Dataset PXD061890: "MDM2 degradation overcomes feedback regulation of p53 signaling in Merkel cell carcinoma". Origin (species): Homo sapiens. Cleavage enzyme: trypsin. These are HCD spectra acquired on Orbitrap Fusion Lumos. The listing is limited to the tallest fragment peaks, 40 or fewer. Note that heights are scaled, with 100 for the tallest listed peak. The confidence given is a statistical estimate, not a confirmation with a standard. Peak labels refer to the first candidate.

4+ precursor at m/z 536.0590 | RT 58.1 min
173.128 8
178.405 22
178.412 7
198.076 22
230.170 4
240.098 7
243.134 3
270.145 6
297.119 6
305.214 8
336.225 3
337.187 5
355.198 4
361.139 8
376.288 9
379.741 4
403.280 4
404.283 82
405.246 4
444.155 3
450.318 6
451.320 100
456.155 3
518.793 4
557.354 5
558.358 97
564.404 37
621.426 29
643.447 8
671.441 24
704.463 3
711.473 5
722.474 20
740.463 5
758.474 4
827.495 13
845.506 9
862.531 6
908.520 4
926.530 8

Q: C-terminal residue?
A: It is lysine (K).

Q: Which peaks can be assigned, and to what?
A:
* 243.134 = int. IE
* 305.214 = cleaved tag
* 355.198 = int. PGIS
* 376.288 = a1
* 404.283 = b1
* 451.320 = y1
* 518.793 = y7-H2O 2+
* 558.358 = b3
* 564.404 = y2
* 621.426 = y3
* 643.447 = a4
* 671.441 = b4
* 704.463 = y4-H2O
* 722.474 = y4
* 740.463 = b5-H2O
* 758.474 = b5
* 827.495 = b6-H2O
* 845.506 = b6
* 862.531 = y6-CH4SO
* 908.520 = y6-H2O
* 926.530 = y6

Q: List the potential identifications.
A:
1. [TMTpro]-VPGISSIEQGM[Oxidation]TGLK[TMTpro] (confidence 99%)

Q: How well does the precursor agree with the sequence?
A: By calculation the m/z is 536.0587, which means an error of +0.5 ppm.

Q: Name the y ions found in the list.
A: y1, y2, y3, y4 and y6.

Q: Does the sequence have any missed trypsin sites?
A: Count: 0.